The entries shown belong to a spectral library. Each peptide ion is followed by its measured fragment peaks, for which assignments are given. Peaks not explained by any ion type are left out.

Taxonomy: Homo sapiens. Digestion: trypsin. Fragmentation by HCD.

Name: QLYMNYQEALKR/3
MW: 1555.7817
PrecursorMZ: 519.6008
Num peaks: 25
136.075 999 immonium Y
175.119 207 y1
214.155 138 a2
303.213 44 y2
364.208 50 y6-17^2
387.199 66 b3-18
406.172 70 internal-NYQ
409.154 51 internal-YMN
416.298 72 y3
454.253 90 y7^2
487.334 178 y4
511.274 132 y8^2
576.795 129 y9^2
616.377 347 y5
632.285 181 b5-18
649.814 25 y10-17^2
658.326 46 y10^2
727.409 83 y6-17
744.434 197 y6
795.349 54 b6-18
907.497 116 y7
923.402 15 b7-18
1004.516 40 y8-17
1021.541 124 y8
1152.583 32 y9
Match confidence: 0.99

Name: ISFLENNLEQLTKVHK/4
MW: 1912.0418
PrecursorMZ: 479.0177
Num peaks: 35
110.071 214 immonium H
120.081 999 immonium F
129.102 368 y1-18
130.086 157 y1-17
147.113 249 y1
173.128 229 a2
201.123 237 b2
207.113 557 internal-SF-28
215.139 149 internal-LT
235.108 214 internal-SF
284.172 264 y2
330.181 411 b3-18
348.192 285 b3
383.240 119 y3
418.261 116 y7-18^2
418.755 157 y7-17^2
482.782 401 y8-18^2
491.788 180 y8^2
511.334 106 y4
548.329 138 y9^2
594.373 57 y5-18
596.839 60 y10-17^2
605.351 72 y10^2
612.382 238 y5
653.859 67 y11-17^2
662.372 58 y11^2
718.383 78 y12-17^2
725.467 224 y6
801.370 47 b7-17
818.406 30 b7
836.493 68 y7-17
853.525 96 y7
964.559 47 y8-18
982.569 103 y8
1095.651 30 y9
Match confidence: 0.99

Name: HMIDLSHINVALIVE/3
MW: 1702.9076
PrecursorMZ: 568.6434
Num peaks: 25
110.071 180 immonium H
130.050 103 y1-18
148.060 417 y1
201.123 28 internal-LS
214.119 25 internal-NV
247.129 223 y2
269.106 110 b2
342.201 12 y3-18
364.180 11 b3-18
382.191 26 b3
408.693 23 b7-18^2
417.700 141 b7^2
474.242 87 b8^2
531.263 580 b9^2
580.797 635 b10^2
607.804 45 b11-17^2
616.316 999 b11^2
672.857 134 b12^2
834.394 36 b7
947.474 43 b8
1061.519 22 b9
1076.608 19 y10-18
1160.589 16 b10
1231.623 58 b11
1344.708 39 b12
Match confidence: 0.99